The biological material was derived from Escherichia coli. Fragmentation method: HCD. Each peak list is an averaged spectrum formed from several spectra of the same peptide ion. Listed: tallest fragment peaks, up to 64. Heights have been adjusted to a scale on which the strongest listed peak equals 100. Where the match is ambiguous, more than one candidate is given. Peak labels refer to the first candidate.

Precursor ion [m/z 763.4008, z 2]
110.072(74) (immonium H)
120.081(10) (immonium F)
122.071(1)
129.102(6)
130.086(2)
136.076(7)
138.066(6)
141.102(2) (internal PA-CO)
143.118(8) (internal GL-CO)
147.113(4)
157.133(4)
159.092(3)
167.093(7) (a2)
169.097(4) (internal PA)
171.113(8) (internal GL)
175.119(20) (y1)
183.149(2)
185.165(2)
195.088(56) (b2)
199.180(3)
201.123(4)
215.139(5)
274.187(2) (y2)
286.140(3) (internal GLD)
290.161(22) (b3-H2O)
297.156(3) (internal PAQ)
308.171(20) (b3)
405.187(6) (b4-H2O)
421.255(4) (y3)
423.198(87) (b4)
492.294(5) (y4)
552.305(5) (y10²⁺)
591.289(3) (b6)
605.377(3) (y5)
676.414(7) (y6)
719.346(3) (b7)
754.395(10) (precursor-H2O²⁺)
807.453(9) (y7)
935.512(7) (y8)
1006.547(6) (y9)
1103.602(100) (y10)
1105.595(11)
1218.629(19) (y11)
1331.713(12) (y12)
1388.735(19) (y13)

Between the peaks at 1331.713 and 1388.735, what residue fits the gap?
Gap 57.022: glycine (G), residue mass 57.021.

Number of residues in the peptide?
14 amino acid residues.

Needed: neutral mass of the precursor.
From (m/z − 1.00728) × 2 we get 1524.787 Da.

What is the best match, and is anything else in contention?
- HGLDPAQMALAFVR | 99%

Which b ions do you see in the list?
b2, b3, b4, b6 and b7.

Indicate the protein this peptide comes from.
Protein tas (tas, P0A9T4), residues 284 to 297.

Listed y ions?
y1, y2, y3, y4, y5, y6, y7, y8, y9, y10, y11, y12 and y13.